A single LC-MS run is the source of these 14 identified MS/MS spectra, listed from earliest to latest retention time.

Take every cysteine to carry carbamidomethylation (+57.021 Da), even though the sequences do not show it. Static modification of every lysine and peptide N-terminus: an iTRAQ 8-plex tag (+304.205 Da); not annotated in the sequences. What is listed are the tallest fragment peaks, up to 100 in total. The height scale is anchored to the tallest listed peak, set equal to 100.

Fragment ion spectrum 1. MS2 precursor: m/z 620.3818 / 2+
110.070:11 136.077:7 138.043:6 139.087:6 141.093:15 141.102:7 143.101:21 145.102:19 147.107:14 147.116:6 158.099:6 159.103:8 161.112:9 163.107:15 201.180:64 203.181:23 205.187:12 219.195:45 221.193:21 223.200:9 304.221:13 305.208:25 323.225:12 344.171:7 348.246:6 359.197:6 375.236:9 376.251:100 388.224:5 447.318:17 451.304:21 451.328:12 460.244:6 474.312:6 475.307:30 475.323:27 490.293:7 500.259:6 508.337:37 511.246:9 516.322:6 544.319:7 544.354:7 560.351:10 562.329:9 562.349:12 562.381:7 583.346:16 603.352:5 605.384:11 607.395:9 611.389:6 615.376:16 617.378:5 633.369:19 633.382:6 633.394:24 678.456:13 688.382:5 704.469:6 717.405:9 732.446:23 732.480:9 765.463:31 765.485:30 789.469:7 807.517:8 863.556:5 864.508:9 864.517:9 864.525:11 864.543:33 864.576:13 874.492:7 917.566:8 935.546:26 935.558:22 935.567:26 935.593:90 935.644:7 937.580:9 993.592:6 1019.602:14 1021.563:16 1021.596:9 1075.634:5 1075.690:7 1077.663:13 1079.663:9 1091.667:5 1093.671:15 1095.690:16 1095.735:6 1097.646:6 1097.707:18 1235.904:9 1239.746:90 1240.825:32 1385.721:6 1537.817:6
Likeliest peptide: AVSAVGK (confidence 0.99)
Modified residues: only the fixed ones
Observed mass: 1238.749 Da
What each peak is: 451.328 y1, 508.337 y2, 607.395 y3, 678.456 y4, 765.485 y5, 864.543 y6, 376.251 b1, 475.323 b2, 562.349 b3, 633.382 b4, 732.446 b5, 789.469 b6, 544.354 b3-H2O, 615.376 b4-H2O, 348.246 a1, 447.318 a2, 605.384 a4, 704.469 a5, 611.389 p-H2O^2+, 305.208 cleaved tag

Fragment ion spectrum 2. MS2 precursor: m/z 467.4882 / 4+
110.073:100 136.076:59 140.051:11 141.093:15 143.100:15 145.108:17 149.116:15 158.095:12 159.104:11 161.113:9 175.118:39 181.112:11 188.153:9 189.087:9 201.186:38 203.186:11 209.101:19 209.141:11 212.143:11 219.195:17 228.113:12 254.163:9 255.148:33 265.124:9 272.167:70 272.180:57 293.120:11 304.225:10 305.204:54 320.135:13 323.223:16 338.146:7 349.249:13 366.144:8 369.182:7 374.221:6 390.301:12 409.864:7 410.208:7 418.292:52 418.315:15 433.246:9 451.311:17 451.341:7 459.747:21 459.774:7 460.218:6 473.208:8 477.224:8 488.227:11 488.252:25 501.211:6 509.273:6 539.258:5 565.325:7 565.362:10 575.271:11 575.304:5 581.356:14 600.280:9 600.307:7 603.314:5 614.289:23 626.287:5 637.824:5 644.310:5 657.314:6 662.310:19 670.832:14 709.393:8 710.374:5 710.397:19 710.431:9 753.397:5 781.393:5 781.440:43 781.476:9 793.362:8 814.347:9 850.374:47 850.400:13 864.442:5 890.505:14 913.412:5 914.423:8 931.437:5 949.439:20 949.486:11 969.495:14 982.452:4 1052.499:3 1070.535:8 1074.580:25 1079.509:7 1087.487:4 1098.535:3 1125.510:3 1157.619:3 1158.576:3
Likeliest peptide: IYEAHVGMSSSEPR (confidence 0.99)
Modified residues: only the fixed ones
Observed mass: 1865.924 Da
What each peak is: 175.118 y1, 272.167 y2, 488.252 y4, 575.271 y5, 662.310 y6, 793.362 y7, 850.374 y8, 949.439 y9, 418.292 b1, 581.356 b2, 710.397 b3, 781.440 b4, 459.747 b5^2+, 509.273 b6^2+, 1074.580 b7, 603.314 b8^2+, 158.095 y1-NH3, 254.163 y2-H2O, 255.148 y2-NH3, 644.310 y6-H2O, 931.437 y9-H2O, 637.824 b9-H2O^2+, 390.301 a1, 209.101 int(AH), 320.135 int(EAH-H2O), 338.146 int(EAH), 501.211 int(YEAH), 110.073 imm(H), 136.076 imm(Y)

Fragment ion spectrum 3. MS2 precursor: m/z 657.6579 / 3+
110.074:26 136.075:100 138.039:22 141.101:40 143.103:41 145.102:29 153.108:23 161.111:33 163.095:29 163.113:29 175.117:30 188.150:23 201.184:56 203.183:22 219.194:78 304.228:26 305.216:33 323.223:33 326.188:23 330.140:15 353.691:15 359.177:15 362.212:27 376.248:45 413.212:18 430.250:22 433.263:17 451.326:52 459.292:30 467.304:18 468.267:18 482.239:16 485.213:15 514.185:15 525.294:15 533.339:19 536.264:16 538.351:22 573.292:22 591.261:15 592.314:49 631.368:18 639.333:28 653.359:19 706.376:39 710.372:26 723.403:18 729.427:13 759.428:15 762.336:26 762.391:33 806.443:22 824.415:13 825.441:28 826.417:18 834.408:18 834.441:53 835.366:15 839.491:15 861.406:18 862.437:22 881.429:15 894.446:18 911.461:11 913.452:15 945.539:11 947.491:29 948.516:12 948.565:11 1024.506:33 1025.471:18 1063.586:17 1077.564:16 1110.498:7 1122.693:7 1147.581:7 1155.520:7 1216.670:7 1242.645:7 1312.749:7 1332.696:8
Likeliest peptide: ATDNQLYVATCSPAR (confidence 0.99)
Modified residues: only the fixed ones
Observed mass: 1969.952 Da
What each peak is: 175.117 y1, 430.250 y4, 762.336 y7, 861.406 y8, 1024.506 y9, 376.248 b1, 592.314 b3, 706.376 b4, 834.441 b5, 947.491 b6, 326.188 y3-NH3, 413.212 y4-NH3, 459.292 b2-H2O, 136.075 imm(Y)

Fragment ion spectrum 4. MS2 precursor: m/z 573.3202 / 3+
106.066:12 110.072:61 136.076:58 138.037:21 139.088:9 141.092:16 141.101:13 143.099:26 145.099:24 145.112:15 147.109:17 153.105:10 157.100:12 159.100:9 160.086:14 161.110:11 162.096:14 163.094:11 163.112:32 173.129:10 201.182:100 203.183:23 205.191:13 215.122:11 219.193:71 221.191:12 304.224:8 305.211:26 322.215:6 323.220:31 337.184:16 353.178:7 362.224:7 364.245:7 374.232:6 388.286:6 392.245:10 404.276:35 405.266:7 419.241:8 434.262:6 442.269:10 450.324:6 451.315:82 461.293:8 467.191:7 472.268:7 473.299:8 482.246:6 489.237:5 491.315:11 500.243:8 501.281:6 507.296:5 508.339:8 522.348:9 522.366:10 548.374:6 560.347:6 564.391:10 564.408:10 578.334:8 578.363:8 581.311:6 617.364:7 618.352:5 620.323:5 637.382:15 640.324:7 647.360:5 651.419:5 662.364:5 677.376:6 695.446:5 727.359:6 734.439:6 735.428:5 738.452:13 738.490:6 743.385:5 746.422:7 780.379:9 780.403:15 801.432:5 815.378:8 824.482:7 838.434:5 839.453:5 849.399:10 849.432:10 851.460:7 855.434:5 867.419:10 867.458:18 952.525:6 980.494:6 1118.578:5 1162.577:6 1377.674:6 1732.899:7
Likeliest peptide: VSSSDSISSLK (confidence 0.99)
Modified residues: only the fixed ones
Species: Arachis hypogaea
Observed mass: 1716.939 Da
What each peak is: 451.315 y1, 564.408 y2, 651.419 y3, 738.452 y4, 404.276 b1, 491.315 b2, 578.334 b3, 780.403 b5, 867.419 b6, 980.494 b7, 461.293 y6-NH3^2+, 473.299 b2-H2O, 560.347 b3-H2O, 647.360 b4-H2O, 849.432 b6-H2O, 305.211 cleaved tag

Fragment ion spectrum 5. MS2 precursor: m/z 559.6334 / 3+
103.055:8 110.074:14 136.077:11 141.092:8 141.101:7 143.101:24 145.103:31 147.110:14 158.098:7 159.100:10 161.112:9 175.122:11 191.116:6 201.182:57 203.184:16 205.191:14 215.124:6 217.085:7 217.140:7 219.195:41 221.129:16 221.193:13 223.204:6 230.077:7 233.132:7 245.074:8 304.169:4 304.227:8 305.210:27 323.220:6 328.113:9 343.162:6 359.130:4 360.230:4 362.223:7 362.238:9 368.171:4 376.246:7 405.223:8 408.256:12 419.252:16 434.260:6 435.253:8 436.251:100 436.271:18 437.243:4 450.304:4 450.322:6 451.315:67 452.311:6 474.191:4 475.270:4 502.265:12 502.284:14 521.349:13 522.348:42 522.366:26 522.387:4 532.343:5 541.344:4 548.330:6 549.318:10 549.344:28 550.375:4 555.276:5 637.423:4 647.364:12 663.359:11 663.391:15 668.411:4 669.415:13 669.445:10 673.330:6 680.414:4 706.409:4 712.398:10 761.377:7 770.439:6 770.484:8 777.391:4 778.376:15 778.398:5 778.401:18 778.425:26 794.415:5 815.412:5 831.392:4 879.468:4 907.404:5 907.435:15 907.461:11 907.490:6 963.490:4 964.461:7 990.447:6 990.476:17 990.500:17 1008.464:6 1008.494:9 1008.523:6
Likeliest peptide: MLNDETFAK (confidence 0.99)
Modified residues: only the fixed ones
Observed mass: 1675.878 Da
What each peak is: 451.315 y1, 522.348 y2, 669.415 y3, 770.484 y4, 436.251 b1, 549.344 b2, 663.391 b3, 778.401 b4, 907.461 b5, 1008.494 b6, 761.377 b4-NH3, 990.476 b6-H2O, 408.256 a1, 521.349 a2, 343.162 int(LND), 305.210 cleaved tag, 452.311 y1 13C

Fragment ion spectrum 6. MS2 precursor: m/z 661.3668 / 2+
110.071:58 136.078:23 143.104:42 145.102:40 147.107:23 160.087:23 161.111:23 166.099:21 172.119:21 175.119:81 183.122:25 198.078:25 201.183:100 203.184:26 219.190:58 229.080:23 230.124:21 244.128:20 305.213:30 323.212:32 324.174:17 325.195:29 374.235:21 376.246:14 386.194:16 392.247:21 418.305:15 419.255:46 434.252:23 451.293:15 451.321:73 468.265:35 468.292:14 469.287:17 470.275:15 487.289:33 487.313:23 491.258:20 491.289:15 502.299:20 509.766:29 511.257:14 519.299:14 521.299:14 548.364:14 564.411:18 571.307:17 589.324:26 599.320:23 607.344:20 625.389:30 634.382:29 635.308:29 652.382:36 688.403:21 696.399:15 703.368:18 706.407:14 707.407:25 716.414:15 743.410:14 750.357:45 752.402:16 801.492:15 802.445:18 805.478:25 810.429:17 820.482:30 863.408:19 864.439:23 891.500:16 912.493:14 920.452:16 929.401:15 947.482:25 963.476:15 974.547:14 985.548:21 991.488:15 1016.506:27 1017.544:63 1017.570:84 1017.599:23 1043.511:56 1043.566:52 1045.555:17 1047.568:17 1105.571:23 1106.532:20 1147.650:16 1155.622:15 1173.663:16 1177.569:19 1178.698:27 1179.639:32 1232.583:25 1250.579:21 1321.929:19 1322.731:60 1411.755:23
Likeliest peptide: SELSVLVDR (confidence 0.90)
Modified residues: only the fixed ones
Observed mass: 1320.719 Da
What each peak is: 175.119 y1, 502.299 y4, 688.403 y6, 801.492 y7, 392.247 b1, 521.299 b2, 634.382 b3, 820.482 b5, 1147.650 b8, 912.493 y8-H2O, 802.445 b5-H2O, 652.382 p-H2O^2+, 305.213 cleaved tag

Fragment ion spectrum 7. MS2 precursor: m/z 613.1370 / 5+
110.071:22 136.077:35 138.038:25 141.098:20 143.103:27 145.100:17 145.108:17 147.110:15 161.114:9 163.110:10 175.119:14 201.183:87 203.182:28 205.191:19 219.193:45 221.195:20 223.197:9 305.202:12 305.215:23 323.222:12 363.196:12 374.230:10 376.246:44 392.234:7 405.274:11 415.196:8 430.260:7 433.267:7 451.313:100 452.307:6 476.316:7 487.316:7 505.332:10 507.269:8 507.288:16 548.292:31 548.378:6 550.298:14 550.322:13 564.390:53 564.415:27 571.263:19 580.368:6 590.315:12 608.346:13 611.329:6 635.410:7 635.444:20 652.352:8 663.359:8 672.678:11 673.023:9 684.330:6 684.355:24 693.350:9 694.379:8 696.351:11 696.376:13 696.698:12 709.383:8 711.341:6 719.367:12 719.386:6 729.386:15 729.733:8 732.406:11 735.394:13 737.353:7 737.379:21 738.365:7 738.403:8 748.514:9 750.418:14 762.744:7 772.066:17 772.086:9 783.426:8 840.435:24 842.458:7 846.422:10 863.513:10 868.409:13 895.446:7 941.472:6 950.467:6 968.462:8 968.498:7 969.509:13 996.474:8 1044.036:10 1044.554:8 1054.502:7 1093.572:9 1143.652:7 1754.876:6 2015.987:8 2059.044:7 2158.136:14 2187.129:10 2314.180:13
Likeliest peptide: QDYKEDITREEAVQLALK (confidence 0.99)
Modified residues: only the fixed ones
Species: Arachis hypogaea
Observed mass: 3060.649 Da
What each peak is: 451.313 y1, 564.390 y2, 635.444 y3, 748.514 y4, 433.267 b1, 548.292 b2, 711.341 b3, 1143.652 b4, 672.678 b11^3+, 1044.036 b12^2+, 696.351 b12^3+, 1093.572 b13^2+, 729.386 b13^3+, 2314.180 b14, 772.066 b14^3+, 693.350 b3-H2O, 405.274 a1, 840.435 int(DYKE), 136.077 imm(Y), 305.215 cleaved tag, 673.023 b11^3+ 13C, 729.733 b13^3+ 13C, 1044.554 b12^2+ 13C

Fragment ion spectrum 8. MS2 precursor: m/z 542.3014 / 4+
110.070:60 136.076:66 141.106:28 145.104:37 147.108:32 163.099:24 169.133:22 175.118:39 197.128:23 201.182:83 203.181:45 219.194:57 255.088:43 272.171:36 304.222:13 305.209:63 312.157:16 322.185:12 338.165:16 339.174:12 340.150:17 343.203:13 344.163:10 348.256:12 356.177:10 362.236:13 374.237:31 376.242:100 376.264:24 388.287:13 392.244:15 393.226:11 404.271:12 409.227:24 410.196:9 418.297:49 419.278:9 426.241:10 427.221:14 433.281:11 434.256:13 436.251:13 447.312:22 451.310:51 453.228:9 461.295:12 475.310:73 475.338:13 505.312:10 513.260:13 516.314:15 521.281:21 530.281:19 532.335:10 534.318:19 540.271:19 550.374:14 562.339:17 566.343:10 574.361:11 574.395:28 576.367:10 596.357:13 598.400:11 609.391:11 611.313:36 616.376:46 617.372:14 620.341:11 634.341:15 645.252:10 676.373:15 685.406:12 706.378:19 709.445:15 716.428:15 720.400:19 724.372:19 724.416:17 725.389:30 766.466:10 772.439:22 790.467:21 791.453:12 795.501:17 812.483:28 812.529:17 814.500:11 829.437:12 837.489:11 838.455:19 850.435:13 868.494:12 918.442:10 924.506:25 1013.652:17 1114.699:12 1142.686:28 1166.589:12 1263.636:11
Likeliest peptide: AVVESLPNQSLLAMHPR (confidence 0.99)
Modified residues: only the fixed ones
Observed mass: 2165.176 Da
What each peak is: 175.118 y1, 272.171 y2, 409.227 y3, 540.271 y4, 611.313 y5, 724.372 y6, 837.489 y7, 924.506 y8, 1166.589 y10, 1263.636 y11, 376.242 b1, 475.310 b2, 574.395 b3, 790.467 b5, 685.406 b4-H2O, 772.439 b5-H2O, 348.256 a1, 447.312 a2, 427.221 int(ESLP), 453.228 int(LAMH), 110.070 imm(H), 305.209 cleaved tag

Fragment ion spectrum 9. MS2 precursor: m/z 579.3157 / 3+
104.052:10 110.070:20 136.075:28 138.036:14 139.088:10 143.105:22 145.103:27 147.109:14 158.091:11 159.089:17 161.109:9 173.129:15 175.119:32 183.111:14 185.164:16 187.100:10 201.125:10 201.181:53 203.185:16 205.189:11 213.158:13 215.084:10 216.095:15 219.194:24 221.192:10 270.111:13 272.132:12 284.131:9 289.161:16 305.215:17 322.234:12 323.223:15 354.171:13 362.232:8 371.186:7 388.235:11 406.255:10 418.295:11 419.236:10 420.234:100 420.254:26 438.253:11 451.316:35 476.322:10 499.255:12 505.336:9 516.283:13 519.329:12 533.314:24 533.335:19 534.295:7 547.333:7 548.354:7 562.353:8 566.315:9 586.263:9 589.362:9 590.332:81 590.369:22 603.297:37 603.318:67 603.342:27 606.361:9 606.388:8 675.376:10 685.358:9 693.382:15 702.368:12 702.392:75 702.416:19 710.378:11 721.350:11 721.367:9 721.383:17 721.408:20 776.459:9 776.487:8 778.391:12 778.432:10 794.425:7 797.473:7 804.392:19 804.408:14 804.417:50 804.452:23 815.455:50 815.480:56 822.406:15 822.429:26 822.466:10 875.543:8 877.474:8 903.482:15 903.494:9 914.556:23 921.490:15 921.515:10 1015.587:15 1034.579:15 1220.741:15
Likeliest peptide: DLGMTVLVSQVNR (confidence 0.99)
Modified residues: only the fixed ones
Observed mass: 1734.925 Da
What each peak is: 175.119 y1, 289.161 y2, 388.235 y3, 516.283 y4, 603.318 y5, 702.392 y6, 815.480 y7, 914.556 y8, 1015.587 y9, 420.234 b1, 533.314 b2, 590.332 b3, 721.383 b4, 822.429 b5, 921.490 b6, 1034.579 b7, 158.091 y1-NH3, 272.132 y2-NH3, 499.255 y4-NH3, 685.358 y6-NH3, 797.473 y7-H2O, 804.417 b5-H2O, 903.494 b6-H2O, 505.336 a2, 562.353 a3, 693.382 a4, 794.425 a5, 104.052 imm(M), 305.215 cleaved tag

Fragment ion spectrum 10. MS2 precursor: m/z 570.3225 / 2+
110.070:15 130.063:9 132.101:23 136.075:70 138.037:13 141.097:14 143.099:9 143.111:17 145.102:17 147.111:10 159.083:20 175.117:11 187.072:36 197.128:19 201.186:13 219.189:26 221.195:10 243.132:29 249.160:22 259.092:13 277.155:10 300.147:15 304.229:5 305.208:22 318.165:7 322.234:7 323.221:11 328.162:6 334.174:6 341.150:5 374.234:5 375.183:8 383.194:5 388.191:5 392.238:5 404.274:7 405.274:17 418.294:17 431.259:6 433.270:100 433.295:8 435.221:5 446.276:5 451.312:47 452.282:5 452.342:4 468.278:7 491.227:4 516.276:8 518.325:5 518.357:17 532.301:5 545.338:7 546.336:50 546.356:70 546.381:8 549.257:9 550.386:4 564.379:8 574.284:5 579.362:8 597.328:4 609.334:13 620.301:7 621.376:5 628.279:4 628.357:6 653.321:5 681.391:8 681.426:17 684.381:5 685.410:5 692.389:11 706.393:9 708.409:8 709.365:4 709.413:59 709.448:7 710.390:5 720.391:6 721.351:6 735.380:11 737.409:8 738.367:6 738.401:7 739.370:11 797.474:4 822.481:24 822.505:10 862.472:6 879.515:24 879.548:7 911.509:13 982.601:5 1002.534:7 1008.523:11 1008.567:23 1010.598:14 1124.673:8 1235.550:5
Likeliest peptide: QIYLGEI (confidence 0.90); alternatively QLYLGEL (confidence 0.05)
Leucine and isoleucine cannot be told apart here.
Modified residues: only the fixed ones
Observed mass: 1138.630 Da
What each peak is (best match): 132.101 y1, 318.165 y3, 431.259 y4, 433.270 b1, 546.356 b2, 709.413 b3, 822.505 b4, 879.515 b5, 1008.567 b6, 243.132 y2-H2O, 300.147 y3-H2O, 692.389 b3-NH3, 862.472 b5-NH3, 405.274 a1, 518.357 a2, 681.426 a3, 334.174 int(YLG), 136.075 imm(Y), 305.208 cleaved tag

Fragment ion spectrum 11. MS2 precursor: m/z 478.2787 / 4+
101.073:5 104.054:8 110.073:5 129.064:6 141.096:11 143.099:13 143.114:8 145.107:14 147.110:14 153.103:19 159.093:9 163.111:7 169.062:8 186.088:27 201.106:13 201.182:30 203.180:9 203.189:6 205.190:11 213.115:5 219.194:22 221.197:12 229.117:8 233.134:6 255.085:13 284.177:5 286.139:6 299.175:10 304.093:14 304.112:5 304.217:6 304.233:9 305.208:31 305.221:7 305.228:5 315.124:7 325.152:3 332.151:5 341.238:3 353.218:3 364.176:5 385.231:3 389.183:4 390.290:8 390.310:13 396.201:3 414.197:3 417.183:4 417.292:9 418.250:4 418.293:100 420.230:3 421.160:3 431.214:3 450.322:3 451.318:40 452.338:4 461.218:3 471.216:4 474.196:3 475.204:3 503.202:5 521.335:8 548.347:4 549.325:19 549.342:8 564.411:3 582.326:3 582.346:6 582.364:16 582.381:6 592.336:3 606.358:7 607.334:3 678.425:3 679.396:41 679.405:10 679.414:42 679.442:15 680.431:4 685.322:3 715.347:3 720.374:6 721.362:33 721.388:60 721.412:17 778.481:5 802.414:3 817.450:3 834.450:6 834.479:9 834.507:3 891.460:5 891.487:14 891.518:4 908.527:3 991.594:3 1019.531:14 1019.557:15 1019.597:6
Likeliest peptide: LMGDLGQIVPMK (confidence 0.99)
Modified residues: only the fixed ones
Species: Arachis hypogaea
Observed mass: 1909.086 Da
What each peak is: 451.318 y1, 582.364 y2, 679.414 y3, 778.481 y4, 1019.597 y6, 418.293 b1, 549.342 b2, 606.358 b3, 721.388 b4, 834.479 b5, 891.487 b6, 1019.557 b7, 390.310 a1, 521.335 a2, 286.139 int(GDL), 299.175 int(LGQ), 304.093 int(MGD), 414.197 int(DLGQ), 417.183 int(MGDL), 101.073 imm(Q), 104.054 imm(M), 305.208 cleaved tag

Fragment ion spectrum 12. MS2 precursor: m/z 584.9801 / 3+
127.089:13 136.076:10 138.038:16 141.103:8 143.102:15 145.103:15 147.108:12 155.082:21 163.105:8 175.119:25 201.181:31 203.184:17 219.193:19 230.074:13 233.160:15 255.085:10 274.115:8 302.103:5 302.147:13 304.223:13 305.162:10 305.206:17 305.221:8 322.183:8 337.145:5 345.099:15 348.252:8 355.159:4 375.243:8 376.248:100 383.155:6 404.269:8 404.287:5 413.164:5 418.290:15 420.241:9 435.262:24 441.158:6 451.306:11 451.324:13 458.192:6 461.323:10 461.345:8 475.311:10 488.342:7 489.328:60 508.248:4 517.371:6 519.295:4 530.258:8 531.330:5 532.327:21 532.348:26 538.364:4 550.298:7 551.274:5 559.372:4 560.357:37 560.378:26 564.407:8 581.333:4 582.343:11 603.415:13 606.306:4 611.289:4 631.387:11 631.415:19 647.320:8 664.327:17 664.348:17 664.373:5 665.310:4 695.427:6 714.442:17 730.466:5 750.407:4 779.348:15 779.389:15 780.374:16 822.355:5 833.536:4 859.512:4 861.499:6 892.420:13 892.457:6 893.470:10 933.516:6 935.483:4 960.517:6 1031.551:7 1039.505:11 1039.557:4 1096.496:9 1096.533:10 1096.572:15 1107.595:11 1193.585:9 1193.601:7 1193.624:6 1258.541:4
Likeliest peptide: ALAPGFLDNDLFR (confidence 0.99)
Modified residues: only the fixed ones
Observed mass: 1751.918 Da
What each peak is: 175.119 y1, 322.183 y2, 435.262 y3, 550.298 y4, 664.348 y5, 779.348 y6, 892.457 y7, 1039.505 y8, 1096.533 y9, 1193.601 y10, 376.248 b1, 489.328 b2, 560.378 b3, 714.442 b5, 861.499 b6, 305.162 y2-NH3, 647.320 y5-NH3, 348.252 a1, 461.345 a2, 302.147 int(PGF), 345.099 int(DND), 458.192 int(LDND), 530.258 int(PGFLD), 305.206 cleaved tag

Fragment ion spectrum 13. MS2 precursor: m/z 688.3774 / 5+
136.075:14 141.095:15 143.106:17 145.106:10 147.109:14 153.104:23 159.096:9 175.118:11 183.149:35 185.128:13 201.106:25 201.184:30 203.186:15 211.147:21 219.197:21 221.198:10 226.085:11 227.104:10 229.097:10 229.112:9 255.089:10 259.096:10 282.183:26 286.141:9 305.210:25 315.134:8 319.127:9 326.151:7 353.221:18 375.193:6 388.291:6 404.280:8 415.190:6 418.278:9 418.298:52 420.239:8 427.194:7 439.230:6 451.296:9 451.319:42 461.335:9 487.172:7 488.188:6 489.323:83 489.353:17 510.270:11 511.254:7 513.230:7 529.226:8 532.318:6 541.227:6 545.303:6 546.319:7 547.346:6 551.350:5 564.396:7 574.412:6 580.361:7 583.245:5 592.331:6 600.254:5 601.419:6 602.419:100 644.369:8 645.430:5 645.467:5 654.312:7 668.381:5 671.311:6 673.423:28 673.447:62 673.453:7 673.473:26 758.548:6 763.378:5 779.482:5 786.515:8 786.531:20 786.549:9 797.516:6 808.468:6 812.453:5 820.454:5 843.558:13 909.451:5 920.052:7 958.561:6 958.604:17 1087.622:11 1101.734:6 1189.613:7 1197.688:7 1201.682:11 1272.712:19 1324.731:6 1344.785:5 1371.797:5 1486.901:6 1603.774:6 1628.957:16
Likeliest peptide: LALALGDENAVPMPIAAAANEAFKK (confidence 0.99)
Modified residues: only the fixed ones
Observed mass: 3436.851 Da
What each peak is: 451.319 y1, 1101.734 y4, 551.350 y4^2+, 1344.785 y6, 1486.901 y8, 779.482 y9^2+, 1628.957 y10, 920.052 y12^2+, 418.298 b1, 489.323 b2, 602.419 b3, 673.453 b4, 786.531 b5, 843.558 b6, 958.604 b7, 1087.622 b8, 1201.682 b9, 1272.712 b10, 1371.797 b11, 461.335 a2, 574.412 a3, 645.467 a4, 758.548 a5, 282.183 int(PIA), 286.141 int(LGD), 315.134 int(ENA), 326.151 int(PMP), 353.221 int(PIAA), 415.190 int(LGDE), 510.270 int(PMPIA), 305.210 cleaved tag

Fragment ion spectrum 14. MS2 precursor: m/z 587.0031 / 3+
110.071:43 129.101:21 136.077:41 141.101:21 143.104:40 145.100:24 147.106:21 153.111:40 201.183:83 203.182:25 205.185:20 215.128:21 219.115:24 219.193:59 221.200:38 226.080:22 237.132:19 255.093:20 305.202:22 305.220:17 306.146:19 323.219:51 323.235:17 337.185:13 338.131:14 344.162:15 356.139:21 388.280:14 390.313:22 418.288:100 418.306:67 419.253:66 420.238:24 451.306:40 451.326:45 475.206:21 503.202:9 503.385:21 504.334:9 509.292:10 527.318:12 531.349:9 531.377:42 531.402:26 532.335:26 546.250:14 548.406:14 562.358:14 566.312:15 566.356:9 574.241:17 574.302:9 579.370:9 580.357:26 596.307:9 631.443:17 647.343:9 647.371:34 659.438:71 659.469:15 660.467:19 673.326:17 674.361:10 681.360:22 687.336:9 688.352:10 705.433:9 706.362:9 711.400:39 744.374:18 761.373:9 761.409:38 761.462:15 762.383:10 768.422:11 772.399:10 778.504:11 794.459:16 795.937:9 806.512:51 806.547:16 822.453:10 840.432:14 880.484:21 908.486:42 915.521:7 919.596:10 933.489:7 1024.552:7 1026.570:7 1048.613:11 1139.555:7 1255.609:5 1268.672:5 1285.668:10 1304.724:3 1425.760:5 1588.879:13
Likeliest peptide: LLQFLEMEK (confidence 0.99)
Modified residues: only the fixed ones
Observed mass: 1757.987 Da
What each peak is: 451.326 y1, 580.357 y2, 711.400 y3, 840.432 y4, 418.288 b1, 531.377 b2, 659.438 b3, 806.512 b4, 919.596 b5, 1048.613 b6, 562.358 y2-H2O, 822.453 y4-H2O, 390.313 a1, 503.385 a2, 631.443 a3, 778.504 a4

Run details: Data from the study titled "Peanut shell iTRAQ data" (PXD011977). The sample originates from Arachis hypogaea. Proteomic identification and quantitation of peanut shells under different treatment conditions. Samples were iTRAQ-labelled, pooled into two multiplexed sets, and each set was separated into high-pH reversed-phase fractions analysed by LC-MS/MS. The sample: run type: fraction series; material: shell; extract: high-pH reversed-phase peptide fraction; itraq channels: mixed treatment conditions. For digestion, trypsin was used. Instrument of acquisition: TripleTOF 5600.